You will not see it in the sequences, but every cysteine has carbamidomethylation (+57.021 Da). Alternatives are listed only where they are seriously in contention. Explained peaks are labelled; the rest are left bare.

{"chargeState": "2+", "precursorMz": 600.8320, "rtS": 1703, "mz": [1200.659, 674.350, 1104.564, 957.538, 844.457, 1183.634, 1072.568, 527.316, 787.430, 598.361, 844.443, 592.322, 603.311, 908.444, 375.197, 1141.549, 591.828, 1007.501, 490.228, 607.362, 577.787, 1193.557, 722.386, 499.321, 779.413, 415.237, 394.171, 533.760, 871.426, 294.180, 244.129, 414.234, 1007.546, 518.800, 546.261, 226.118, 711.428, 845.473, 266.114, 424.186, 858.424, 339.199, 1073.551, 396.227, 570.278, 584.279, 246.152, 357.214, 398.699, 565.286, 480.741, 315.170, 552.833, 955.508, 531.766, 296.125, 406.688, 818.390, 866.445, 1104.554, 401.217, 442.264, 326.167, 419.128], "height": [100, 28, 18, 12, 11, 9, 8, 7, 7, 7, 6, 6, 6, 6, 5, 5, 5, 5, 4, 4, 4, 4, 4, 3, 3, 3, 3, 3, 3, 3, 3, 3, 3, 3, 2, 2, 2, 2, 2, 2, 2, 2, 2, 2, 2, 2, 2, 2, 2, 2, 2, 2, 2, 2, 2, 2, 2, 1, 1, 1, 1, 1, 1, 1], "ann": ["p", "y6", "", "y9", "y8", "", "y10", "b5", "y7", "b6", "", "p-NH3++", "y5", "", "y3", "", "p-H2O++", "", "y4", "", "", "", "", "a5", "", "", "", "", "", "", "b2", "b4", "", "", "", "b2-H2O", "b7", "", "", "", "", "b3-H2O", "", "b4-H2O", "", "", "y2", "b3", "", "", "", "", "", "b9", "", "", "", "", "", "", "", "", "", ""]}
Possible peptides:
- KDLGIALDEAR (99%)
Elemental formula: C51H89N15O18 | Error: -1.3 ppm | Bonds covered: 9 of 10 | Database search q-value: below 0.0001 | Taxon: Caulobacter vibrioides

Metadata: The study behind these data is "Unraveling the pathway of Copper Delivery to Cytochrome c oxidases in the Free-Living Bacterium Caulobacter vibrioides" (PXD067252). The sample is from Caulobacter vibrioides NA1000. The sample: strain: NA1000; material: whole cells. Proteolysis: trypsin. Run on timsTOF Pro.